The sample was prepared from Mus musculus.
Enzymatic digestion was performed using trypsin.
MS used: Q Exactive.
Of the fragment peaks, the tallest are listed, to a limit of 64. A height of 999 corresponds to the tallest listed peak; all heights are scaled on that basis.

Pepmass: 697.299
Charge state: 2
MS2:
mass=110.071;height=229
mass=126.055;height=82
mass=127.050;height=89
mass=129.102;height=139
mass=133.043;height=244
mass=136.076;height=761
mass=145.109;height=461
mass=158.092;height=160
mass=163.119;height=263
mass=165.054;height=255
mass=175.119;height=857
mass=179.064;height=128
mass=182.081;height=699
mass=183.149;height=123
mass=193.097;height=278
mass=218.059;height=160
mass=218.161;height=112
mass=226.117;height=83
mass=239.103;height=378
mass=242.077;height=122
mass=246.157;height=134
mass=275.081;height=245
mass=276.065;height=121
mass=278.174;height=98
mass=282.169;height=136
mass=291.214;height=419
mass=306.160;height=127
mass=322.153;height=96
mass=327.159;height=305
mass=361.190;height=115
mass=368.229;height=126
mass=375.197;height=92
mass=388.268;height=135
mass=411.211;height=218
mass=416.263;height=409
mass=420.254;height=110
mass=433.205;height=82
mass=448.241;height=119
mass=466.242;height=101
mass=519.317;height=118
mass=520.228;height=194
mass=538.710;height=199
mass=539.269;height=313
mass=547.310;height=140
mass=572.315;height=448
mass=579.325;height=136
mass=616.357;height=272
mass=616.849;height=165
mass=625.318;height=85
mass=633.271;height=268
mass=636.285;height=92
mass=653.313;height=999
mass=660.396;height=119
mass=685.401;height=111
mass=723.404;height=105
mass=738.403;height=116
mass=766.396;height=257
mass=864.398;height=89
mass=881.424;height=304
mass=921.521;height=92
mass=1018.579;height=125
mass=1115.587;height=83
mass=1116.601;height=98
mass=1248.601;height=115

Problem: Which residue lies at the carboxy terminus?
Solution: It is tyrosine (Y).

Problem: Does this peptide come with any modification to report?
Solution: Yes. Modification list: an iTRAQ 4-plex tag on the N-terminus and carbamidomethylation on C7.

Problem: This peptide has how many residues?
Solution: 11 residues in total.

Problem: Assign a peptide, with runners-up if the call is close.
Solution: (itraq4)-HEQNIDC(cam)GGGY
Probability correct: 99%

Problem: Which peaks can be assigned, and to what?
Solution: imm H at 110.071, imm C(cam) at 133.043, imm Y at 136.076, intact tag at 145.109, y1 at 182.081, y2 at 239.103, internal-C(cam)GG at 275.081, b1 at 282.169, b2 at 411.211, b3 at 539.269, a4 at 625.318, b4-17 at 636.285, b4 at 653.313, a5 at 738.403, b5 at 766.396, b6-17 at 864.398, b6 at 881.424